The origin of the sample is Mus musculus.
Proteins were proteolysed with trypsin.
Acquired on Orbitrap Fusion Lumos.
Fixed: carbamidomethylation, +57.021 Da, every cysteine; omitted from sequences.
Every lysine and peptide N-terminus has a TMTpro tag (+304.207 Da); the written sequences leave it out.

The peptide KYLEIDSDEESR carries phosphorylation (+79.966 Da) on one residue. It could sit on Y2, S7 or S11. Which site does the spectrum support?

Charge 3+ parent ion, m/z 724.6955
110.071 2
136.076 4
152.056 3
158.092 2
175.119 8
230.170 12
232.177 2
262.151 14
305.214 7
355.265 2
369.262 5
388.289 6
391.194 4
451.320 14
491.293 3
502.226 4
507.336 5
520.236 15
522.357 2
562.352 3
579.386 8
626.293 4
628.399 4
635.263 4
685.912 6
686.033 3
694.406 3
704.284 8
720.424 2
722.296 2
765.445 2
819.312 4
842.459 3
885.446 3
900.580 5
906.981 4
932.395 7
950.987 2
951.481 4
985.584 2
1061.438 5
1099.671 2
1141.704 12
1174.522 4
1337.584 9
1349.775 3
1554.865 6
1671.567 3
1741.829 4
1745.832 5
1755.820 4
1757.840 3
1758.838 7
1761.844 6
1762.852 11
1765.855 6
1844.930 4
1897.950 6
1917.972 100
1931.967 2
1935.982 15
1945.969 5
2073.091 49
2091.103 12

With the modification on S7 there is a fit to y2 at 262.151, y4 at 520.236 and y5 at 635.263; with it on S11 there is not. Take b3++ at 507.336, b6++ at 685.912 and b2 at 900.580: this evidence fits S7 and not Y2. Site: S7. Peptide: KYLEIDS(+79.97)DEESR.

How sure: confident, 99%
Peak labels:
175.119: y1 +R
262.151: y2 +S
391.194: y3 +E
520.236: y4 +E
635.263: y5 +D
369.262: b1++ +K
900.580: b2 +Y
507.336: b3++ +L
628.399: b5++ +EI
685.912: b6++ +D
158.092: y1-NH3
502.226: y4-H2O
704.284: y6-H3PO4
819.312: y7-H3PO4
932.395: y8-H3PO4
1061.438: y9-H3PO4
1174.522: y10-H3PO4
1337.584: y11-H3PO4
720.424: b7-H3PO4++
1554.865: b8-H3PO4
842.459: b9-H3PO4++
906.981: b10-H3PO4++
136.076: immonium Y
305.214: intact tag